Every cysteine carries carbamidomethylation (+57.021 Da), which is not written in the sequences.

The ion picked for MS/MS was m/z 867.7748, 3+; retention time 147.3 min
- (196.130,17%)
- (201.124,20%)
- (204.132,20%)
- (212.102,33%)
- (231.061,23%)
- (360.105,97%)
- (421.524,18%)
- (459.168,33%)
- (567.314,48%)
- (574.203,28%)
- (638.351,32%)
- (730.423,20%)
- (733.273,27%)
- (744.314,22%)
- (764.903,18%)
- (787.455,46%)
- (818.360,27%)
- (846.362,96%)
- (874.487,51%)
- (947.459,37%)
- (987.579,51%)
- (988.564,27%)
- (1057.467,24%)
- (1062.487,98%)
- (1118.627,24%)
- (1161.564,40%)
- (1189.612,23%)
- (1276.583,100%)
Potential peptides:
* QCESDIIPNILEAMISGELDILK (0.90)
PTMs: only the fixed ones
Elemental formula: C112H189N27O39S2
Calculated monoisotopic mass: 2600.3077 Da
Matched intensity: 38%
Backbone bonds with an ion: 8 of 22
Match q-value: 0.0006
Precursor neutral mass: 2600.303 Da
Order taken from the database: Q1-I6, P8-N9, I10-A13, E18-K23
Peak annotations:
  730.423 y6
  787.455 y7
  874.487 y8
  987.579 y9
  1118.627 y10
  733.273 b6
  846.362 b7
  1057.467 b9
  567.314 int. PNILE
  638.351 int. PNILEA

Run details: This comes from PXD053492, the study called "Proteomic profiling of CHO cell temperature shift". The sample was sourced from Cricetulus griseus. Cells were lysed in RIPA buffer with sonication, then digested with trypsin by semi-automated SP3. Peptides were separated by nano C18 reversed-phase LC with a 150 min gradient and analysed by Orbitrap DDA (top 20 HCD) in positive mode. The sample: strain: CHO-K1 (monoclonal antibody producing); material: cells; medium: SFM-II; treatment: 37 °C (no shift). The digesting enzyme was trypsin. The instrument in this experiment was Orbitrap Eclipse; ions were fragmented by HCD.